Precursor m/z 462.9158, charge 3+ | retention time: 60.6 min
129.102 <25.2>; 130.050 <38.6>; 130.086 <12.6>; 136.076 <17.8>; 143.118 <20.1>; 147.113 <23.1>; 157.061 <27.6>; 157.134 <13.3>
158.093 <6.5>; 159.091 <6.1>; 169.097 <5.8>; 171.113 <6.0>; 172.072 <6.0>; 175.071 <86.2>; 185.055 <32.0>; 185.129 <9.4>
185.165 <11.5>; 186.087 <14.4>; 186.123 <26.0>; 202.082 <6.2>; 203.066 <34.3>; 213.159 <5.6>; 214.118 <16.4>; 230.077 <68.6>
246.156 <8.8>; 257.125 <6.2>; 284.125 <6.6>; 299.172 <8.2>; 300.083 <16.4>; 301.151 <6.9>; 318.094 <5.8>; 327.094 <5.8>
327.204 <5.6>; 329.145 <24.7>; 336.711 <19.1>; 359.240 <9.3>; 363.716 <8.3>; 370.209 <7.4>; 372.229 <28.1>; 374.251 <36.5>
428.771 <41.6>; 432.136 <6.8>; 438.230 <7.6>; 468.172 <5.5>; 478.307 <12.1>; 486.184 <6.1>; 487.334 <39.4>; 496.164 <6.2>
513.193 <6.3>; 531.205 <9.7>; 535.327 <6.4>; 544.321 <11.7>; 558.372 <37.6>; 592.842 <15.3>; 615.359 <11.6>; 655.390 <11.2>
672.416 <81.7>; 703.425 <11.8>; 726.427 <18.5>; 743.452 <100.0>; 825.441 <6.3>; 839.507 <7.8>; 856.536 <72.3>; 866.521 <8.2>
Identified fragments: 129.102 -> y1-H2O; 130.086 -> y1-NH3; 147.113 -> y1; 157.134 -> int(LA-CO); 158.093 -> int(AN-CO); 175.071 -> a2; 185.055 -> b2-H2O; 185.129 -> int(LA); 185.165 -> int(VL-CO); 186.087 -> int(AN); 186.123 -> int(NV-CO); 202.082 -> int(DN-CO); 203.066 -> b2; 213.159 -> int(VL); 214.118 -> int(NV); 230.077 -> int(DN); 257.125 -> int(ANA); 299.172 -> int(LAN); 300.083 -> b3-H2O; 318.094 -> b3; 327.204 -> int(NVL); 329.145 -> int(DNV); 336.711 -> y6 2+; 363.716 -> y7-NH3 2+; 370.209 -> int(LANA); 372.229 -> y7 2+; 374.251 -> y3; 428.771 -> y8 2+; 432.136 -> b4; 478.307 -> y9 2+; 487.334 -> y4; 513.193 -> b5-H2O; 531.205 -> b5; 535.327 -> y10 2+; 558.372 -> y5; 592.842 -> y11 2+; 655.390 -> y6-NH3; 672.416 -> y6; 726.427 -> y7-NH3; 743.452 -> y7; 839.507 -> y8-NH3; 856.536 -> y8
Sequences that fit: {"DSDNVLANAIARK": "secure, 99%"}
Modifications: none
Matched intensity: 81%
Bonds covered: 10 of 12
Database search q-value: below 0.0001
Taxon: Trichoplusia ni
Precursor neutral mass: 1385.726 Da
Stretches of unproven order: D1-S2, A11-R12

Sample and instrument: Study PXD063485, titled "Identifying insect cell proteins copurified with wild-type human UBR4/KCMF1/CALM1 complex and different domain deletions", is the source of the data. Species of origin: Trichoplusia ni. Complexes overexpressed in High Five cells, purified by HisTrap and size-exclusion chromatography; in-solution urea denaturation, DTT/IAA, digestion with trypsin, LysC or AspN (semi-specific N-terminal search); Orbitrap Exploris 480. Experimental condition: strain: High Five cells; material: purified recombinant human UBR4/KCMF1/CALM1 complex with copurified insect proteins; extract: HisTrap affinity and size-exclusion purification. The proteins underwent trypsin digestion. Acquired on Orbitrap Exploris 480 with HCD.